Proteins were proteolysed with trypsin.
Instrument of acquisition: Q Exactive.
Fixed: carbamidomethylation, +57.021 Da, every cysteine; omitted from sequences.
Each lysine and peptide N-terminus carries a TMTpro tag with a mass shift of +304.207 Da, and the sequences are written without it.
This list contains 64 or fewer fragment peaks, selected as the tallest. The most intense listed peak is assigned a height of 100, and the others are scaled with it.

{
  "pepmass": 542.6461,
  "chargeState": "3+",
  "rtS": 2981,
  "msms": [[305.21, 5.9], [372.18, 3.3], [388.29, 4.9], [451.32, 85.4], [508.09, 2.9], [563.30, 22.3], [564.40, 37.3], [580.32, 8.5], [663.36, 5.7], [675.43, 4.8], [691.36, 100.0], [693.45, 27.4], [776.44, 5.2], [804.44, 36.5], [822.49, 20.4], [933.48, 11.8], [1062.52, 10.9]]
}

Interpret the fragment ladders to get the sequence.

A neutral mass of 1624.916 Da follows from the precursor at m/z 542.6461 with charge 3+.

y ladder, starting at 19.018 for water plus a proton, read from the C-terminus:
y1 451.32: +432.30 = K(+304.21)
y2 564.40: +113.08 = L/I
y3 693.45: +129.05 = E
y4 822.49: +129.04 = E
Last y ion to MH+: 803.43 = an unassigned stretch

b-ion ladder, read starting at the N-terminus, from a single proton (1.007):
b2 563.30: +562.29 = perhaps E + E, after taking off the terminal +304.21
b3 691.36: +128.06 = Q
b4 804.44: +113.08 = L/I
b5 933.48: +129.04 = E
b6 1062.52: +129.04 = E
MH+ - H2O - last b ion: 545.39 = a gap that may be K(+304.21) + L/I (this step gives no order)

Partial sequence: {562.29}QLEELK. Each L may be isoleucine.

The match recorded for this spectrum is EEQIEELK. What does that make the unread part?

(tmtpro)-EE accounts for the 562.29 gap (calc. 562.292).
The peptide's calculated mass is 1624.917 Da.

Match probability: 99%
What each peak is: 305.21 (tag ion), 372.18 (int IEE), 451.32 (y1), 563.30 (b2), 564.40 (y2), 663.36 (a3), 675.43 (y3-18), 691.36 (b3), 693.45 (y3), 776.44 (a4), 804.44 (b4), 822.49 (y4), 933.48 (b5), 1062.52 (b6)